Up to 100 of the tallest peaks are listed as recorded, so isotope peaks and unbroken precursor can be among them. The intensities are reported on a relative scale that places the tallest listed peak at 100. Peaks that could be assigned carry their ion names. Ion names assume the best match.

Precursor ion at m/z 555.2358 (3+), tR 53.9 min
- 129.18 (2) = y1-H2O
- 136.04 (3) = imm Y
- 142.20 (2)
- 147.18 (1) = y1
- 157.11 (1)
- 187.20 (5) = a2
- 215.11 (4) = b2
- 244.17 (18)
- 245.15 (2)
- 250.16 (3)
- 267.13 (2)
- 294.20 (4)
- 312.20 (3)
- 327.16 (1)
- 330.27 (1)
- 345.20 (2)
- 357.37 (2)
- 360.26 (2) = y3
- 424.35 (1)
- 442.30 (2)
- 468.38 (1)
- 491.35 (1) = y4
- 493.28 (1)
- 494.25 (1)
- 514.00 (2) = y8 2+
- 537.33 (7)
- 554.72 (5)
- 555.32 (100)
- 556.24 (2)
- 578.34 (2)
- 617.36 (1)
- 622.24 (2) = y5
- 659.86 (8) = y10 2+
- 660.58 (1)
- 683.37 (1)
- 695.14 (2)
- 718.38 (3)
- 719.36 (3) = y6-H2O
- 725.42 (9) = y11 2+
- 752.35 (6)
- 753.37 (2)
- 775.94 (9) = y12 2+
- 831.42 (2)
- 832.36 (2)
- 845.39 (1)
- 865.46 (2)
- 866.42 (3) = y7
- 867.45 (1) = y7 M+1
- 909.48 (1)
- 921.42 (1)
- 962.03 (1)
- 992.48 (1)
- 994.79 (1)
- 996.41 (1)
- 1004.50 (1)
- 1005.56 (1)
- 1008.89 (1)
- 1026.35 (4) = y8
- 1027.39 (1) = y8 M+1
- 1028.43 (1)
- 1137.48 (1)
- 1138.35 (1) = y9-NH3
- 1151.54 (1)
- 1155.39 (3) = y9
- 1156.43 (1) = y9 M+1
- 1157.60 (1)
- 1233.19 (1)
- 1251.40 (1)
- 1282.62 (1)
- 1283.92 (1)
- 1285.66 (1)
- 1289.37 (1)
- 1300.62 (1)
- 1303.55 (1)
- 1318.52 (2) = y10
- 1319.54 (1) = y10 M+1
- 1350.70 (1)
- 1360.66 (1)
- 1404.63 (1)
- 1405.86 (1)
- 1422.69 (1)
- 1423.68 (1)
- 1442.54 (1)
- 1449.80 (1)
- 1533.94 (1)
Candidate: ITMYEC(cam)EDMMGRK
Estimated probability: 99%
Modifications: carbamidomethylation on C6
Calculated monoisotopic mass: 1662.6874 Da
Bonds covered: 10 of 12
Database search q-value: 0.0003

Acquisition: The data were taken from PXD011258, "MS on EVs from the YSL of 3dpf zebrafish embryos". Species: Danio rerio. Sample details: material: extracellular vesicles. Protease: trypsin. Instrument: LTQ Orbitrap (fragmentation by HCD). Fragment tolerance: 0.5 m/z.